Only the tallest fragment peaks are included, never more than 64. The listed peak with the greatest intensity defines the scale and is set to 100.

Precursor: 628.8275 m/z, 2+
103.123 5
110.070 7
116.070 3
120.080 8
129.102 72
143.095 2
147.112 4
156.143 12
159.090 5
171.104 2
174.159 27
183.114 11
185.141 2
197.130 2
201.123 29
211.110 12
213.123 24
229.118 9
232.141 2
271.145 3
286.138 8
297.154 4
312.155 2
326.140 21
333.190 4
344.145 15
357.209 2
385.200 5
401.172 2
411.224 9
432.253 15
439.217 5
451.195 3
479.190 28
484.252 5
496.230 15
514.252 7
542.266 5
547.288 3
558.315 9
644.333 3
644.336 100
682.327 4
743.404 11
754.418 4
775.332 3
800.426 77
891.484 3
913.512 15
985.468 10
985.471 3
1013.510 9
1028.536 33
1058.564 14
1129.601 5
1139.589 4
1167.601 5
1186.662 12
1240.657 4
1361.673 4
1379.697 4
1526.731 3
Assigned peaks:
y2+ 232.14
y3+ 333.19
y4+ 432.25
y5+ 547.29
y6+ 644.34
y7+ 743.40
y8+ 800.43
y9+ 913.51
y10+ 1028.54
b2+ 229.12
b3+ 344.15
b5+ 514.25
b2-H2O+ 211.11
b4-H2O+ 439.22
a2+ 201.12
internal VP 197.13
internal DIG 286.14
internal VPD 312.16
internal VPDV 411.22
Proposed sequence: EVDIGVPDVTGR (99%)

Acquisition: Proteolysis was carried out with trypsin.